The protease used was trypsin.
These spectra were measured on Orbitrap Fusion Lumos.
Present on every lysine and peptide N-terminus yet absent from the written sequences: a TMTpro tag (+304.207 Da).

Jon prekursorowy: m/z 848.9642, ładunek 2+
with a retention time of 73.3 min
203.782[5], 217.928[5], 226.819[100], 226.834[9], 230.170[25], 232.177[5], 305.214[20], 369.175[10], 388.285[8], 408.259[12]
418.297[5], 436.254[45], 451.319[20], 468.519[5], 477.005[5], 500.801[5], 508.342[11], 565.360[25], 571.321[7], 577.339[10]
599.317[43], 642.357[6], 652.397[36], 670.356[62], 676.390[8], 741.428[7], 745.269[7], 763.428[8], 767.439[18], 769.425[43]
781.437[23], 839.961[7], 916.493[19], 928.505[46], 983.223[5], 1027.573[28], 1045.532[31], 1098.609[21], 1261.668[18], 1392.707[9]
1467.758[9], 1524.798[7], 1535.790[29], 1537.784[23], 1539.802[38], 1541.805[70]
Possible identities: {"MYAVFQ[Deamidated]SGGK": "99%"}
Formula: C65[13C]14H123N13[15N]4O21S; Calculated monoisotopic mass: 1695.9151 Da; Error: -0.8 ppm; Share of listed intensity explained: 56%; Neutral mass: 1695.914 Da; Stretches of unproven order: none
Fragment assignments: 305.214 [intact tag]; 408.259 [a1]; 436.254 [b1]; 451.319 [y1]; 508.342 [y2]; 565.360 [y3]; 571.321 [a2]; 599.317 [b2]; 642.357 [a3]; 652.397 [y4]; 670.356 [b3]; 741.428 [a4]; 763.428 [y5-H2O]; 769.425 [b4]; 781.437 [y5]; 839.961 [precursor-H2O²⁺]; 916.493 [b5]; 928.505 [y6]; 1027.573 [y7]; 1045.532 [b6]; 1098.609 [y8]; 1261.668 [y9]